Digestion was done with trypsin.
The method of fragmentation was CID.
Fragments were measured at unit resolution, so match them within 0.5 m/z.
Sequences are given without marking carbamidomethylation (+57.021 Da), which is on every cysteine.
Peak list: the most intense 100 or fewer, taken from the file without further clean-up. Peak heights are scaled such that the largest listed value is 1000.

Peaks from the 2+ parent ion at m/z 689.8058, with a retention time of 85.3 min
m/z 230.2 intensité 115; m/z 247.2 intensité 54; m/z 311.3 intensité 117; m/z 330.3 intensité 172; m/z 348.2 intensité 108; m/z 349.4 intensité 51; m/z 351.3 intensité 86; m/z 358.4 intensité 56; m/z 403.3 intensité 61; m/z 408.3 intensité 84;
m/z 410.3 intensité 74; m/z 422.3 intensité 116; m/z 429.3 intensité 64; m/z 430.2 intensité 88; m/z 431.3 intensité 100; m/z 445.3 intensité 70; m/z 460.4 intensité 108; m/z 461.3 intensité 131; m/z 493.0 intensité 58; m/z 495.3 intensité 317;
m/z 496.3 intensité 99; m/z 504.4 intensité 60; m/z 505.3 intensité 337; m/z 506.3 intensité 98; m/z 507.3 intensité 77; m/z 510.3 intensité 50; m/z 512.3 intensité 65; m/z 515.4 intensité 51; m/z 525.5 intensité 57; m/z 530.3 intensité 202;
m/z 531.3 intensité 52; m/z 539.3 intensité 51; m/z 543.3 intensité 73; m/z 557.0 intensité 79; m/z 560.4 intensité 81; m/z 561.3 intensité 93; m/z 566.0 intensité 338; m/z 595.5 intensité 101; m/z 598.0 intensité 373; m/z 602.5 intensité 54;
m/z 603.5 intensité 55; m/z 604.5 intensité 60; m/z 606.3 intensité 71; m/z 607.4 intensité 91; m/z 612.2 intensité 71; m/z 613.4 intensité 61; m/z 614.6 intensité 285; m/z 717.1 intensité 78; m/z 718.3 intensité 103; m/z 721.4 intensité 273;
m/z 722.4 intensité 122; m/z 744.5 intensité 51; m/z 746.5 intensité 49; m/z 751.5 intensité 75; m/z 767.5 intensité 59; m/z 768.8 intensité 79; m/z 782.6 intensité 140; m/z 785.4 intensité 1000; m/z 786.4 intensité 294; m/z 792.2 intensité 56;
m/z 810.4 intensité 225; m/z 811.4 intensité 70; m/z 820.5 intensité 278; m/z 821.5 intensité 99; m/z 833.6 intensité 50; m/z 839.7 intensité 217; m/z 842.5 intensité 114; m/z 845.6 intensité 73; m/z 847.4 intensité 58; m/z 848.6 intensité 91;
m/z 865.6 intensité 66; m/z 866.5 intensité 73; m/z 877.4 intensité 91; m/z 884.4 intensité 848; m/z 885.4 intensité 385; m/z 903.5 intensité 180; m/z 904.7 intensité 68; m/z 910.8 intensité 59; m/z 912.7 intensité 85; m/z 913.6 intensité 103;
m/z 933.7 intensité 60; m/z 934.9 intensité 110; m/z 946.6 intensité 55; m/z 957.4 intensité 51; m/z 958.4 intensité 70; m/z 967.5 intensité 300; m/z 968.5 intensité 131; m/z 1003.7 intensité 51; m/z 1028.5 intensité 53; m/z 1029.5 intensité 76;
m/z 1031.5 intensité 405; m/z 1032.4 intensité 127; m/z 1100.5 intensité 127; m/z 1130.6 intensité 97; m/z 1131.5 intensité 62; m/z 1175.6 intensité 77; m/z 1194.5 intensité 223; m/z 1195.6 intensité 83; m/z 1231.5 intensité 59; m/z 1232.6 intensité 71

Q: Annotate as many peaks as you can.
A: y4 at 422.3 | y7 at 785.4 | y8 at 884.4 | y9 at 1031.5 | y10 at 1194.5 | y10^2 at 598.0 | b3 at 348.2 | b4 at 495.3 | b7 at 810.4 | b8 at 957.4 | b9 at 1028.5 | b10 at 1175.6 | b11 at 1232.6 | y8-18 at 866.5 | b3-18 at 330.3 | b4 13C at 496.3 | y7 13C at 786.4 | b7 13C at 811.4 | y8 13C at 885.4 | y9 13C at 1032.4 | y10 13C at 1195.6

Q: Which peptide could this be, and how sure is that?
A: SPYM[Oxidation]VTDFAM[Oxidation]GK
Reliability: 99%
Other contenders: none close

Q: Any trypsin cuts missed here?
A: No missed sites.

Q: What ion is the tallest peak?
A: m/z 785.4: y7, the last 7 residues (TDFAMGK), charge 1+.